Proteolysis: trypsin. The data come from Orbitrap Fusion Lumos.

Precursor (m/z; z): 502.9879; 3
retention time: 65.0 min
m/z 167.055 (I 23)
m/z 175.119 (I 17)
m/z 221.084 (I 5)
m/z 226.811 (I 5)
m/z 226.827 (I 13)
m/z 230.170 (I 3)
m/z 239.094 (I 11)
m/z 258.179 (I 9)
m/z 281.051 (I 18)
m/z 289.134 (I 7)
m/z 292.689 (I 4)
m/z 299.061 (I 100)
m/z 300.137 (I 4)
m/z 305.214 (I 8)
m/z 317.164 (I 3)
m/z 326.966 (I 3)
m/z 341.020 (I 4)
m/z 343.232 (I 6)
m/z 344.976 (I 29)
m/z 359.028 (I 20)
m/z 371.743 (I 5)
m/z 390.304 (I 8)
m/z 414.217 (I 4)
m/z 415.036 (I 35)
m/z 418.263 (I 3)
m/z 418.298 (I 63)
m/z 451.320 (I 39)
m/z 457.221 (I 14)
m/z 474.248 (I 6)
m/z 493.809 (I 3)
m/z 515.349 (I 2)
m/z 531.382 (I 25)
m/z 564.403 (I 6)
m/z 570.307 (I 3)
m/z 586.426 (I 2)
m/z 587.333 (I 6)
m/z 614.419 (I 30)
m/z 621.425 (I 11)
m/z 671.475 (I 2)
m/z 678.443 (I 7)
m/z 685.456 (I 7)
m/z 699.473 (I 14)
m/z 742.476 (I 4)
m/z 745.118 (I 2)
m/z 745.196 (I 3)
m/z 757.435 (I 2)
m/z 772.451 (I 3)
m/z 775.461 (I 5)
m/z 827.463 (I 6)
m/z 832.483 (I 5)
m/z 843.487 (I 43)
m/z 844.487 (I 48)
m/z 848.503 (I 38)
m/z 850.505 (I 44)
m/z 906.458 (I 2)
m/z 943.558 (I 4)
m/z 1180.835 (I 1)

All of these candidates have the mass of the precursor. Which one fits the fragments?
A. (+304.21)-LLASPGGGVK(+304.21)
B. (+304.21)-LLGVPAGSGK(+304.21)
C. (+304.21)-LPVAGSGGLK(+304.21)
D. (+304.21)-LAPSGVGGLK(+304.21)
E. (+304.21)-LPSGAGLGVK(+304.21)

C, namely (+304.21)-LPVAGSGGLK(+304.21). Number of matched b and y ions: 3 for A, 3 for B, 10 for C, 6 for D and 3 for E.

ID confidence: confident
Annotation: y1+ +K(+304.21) (451.320); y2+ +L (564.403); y3+ +G (621.425); y4+ +G (678.443); b1+ +(+304.21)-L (418.298); b2+ +P (515.349); b3+ +V (614.419); b4+ +A (685.456); b5+ +G (742.476); b8+ +SGG (943.558); a1+ (390.304); a3+ (586.426); cleaved tag (305.214)